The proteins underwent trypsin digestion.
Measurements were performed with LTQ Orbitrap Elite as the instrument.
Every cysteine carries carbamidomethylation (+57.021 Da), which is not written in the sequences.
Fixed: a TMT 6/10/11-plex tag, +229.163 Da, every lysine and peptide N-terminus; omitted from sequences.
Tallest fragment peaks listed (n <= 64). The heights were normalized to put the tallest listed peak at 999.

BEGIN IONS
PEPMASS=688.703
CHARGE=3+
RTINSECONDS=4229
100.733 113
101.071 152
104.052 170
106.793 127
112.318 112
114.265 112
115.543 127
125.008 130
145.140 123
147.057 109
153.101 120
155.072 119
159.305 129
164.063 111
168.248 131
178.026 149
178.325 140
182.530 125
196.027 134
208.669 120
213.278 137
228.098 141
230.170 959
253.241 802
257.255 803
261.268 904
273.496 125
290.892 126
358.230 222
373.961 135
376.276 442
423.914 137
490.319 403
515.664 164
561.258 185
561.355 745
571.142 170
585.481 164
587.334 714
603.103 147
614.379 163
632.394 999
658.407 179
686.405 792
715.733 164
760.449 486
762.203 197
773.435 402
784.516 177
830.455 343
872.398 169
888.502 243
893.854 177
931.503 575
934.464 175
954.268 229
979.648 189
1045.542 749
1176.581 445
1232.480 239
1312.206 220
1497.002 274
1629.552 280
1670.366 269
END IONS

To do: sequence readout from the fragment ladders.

With a charge of 3+, the precursor at m/z 688.703 amounts to 2063.087 Da as a neutral molecule.

y ions: C-terminus first, starting mass water plus a proton (19.018):
y1 376.276: +357.258 = K(+229.16)
y2 490.319: +114.043 = N
y3 561.355: +71.036 = A
y4 632.394: +71.039 = A
y5 760.449: +128.055 = Q
y6 888.502: +128.053 = Q
End of the y ladder to MH+: 1175.59 = a gap that this step does not resolve

Reading from the N-terminal end, the b series starts at a proton (1.007):
b1 358.230: +357.223 = Q with the terminal +229.16
b3 587.334: +229.104 = possibly Q + T (order not shown)
b4 686.405: +99.071 = V
b5 773.435: +87.030 = S
b6 830.455: +57.020 = G
b7 931.503: +101.048 = T
b8 1045.542: +114.039 = N
b9 1176.581: +131.039 = M

What the steps support is Q<229.104>VSGTNMQQAANK; they leave the rest open.

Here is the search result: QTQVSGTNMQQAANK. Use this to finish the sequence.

Gap 229.104 -> TQ (229.106)
Whole peptide: calculated 2063.084 Da, measured 2063.087.

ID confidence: confident, 99%
Marked peaks:
y4: 632.394
cleaved tag: 230.170
b4: 686.405
b8: 1045.542
y3: 561.355
b3: 587.334
b7: 931.503
y5: 760.449
b9: 1176.581
y1: 376.276
y2: 490.319
b5: 773.435
b6: 830.455
y6: 888.502
b1: 358.230
a4: 658.407
Imm-M: 104.052
y4-18: 614.379
Imm-Q: 101.071